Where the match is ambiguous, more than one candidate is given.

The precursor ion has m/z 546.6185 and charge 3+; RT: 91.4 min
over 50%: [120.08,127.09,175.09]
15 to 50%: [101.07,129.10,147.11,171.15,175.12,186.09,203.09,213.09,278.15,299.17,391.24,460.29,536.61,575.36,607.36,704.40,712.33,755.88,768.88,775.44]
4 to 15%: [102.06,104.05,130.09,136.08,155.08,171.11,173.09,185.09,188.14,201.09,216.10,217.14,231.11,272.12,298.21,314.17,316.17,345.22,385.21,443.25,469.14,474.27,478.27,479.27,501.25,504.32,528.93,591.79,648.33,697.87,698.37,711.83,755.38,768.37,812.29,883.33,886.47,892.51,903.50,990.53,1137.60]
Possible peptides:
1) AMLGQFSQAEALLMK, high, 99%
Modified residues: none
Error: +1.2 ppm
Share of listed intensity explained: 57%
Backbone bonds with an ion: 12 of 14
Residues whose order the peaks leave open: A1-M2, G4-Q5
Fragment annotation:
- Imm-Q, 101.07
- Imm-E, 102.06
- Imm-M, 104.05
- Imm-F, 120.08
- y1-H2O, 129.10
- y1-NH3, 130.09
- y1, 147.11
- int. LG, 171.11
- int. AE-CO, 173.09
- a2, 175.09
- int. GQ, 186.09
- int. AE, 201.09
- b2, 203.09
- int. SQ, 216.10
- int. AEA, 272.12
- y2, 278.15
- int. ALL, 298.21
- int. LGQ, 299.17
- int. EAL, 314.17
- b3, 316.17
- int. AEAL, 385.21
- y3, 391.24
- y8-H2O++, 443.25
- b5, 501.25
- y4, 504.32
- y5, 575.36
- y6, 704.40
- y7, 775.44
- y8-NH3, 886.47
- y8, 903.50
- y9, 990.53
- y10, 1137.60

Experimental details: The sample was taken from Homo sapiens. Recorded for this sample: material: kidney tissue; method: LC-MS/MS, Q Exactive HF. Digestion enzyme: trypsin. Fragmented using HCD.